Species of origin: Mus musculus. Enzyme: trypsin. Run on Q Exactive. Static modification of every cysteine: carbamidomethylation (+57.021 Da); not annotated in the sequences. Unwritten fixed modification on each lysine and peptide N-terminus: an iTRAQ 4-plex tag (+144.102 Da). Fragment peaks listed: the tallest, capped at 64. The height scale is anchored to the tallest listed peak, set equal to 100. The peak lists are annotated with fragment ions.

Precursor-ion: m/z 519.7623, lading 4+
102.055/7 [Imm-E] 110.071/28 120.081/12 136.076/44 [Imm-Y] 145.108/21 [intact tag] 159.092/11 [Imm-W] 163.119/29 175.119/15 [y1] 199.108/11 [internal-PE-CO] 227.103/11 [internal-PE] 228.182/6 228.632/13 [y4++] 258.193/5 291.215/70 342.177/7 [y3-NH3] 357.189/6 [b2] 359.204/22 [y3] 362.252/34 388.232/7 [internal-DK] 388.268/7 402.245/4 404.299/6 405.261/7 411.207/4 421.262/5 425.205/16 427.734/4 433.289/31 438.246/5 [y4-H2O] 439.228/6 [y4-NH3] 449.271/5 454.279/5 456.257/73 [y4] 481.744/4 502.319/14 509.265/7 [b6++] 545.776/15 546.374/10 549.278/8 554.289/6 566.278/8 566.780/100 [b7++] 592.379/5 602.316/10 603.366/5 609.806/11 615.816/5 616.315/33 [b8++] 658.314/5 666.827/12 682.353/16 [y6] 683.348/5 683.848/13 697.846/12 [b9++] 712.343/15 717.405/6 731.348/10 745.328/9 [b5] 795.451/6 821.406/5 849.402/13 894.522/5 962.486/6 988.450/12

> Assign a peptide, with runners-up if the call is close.
PDSWDKDVYPEPPSR
Probability: 0.99